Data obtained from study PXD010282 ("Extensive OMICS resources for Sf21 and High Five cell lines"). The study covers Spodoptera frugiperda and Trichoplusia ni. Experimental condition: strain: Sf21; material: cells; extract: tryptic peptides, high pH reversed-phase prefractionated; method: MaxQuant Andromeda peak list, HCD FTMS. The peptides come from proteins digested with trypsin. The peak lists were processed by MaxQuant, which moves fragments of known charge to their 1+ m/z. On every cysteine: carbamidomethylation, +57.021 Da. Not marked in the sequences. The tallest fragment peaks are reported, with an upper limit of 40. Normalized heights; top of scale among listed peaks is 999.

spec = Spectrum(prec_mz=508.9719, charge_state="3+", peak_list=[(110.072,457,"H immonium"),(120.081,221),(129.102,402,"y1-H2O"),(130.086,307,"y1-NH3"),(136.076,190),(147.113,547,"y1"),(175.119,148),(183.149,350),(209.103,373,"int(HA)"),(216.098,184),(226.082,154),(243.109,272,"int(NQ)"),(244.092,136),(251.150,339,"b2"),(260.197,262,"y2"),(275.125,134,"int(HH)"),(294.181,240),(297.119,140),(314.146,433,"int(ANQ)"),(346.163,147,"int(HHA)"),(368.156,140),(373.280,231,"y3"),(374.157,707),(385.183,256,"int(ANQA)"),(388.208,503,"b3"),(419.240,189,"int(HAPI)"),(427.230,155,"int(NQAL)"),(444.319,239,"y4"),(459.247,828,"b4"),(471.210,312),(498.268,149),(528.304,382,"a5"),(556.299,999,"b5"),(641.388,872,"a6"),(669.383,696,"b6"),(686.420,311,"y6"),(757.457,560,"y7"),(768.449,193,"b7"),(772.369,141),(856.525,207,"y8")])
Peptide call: IHHAPIVANQALLK (tentative, 60%) or IHHAPLVANQALLK (tentative, 40%)
Measured neutral mass: 1523.894 Da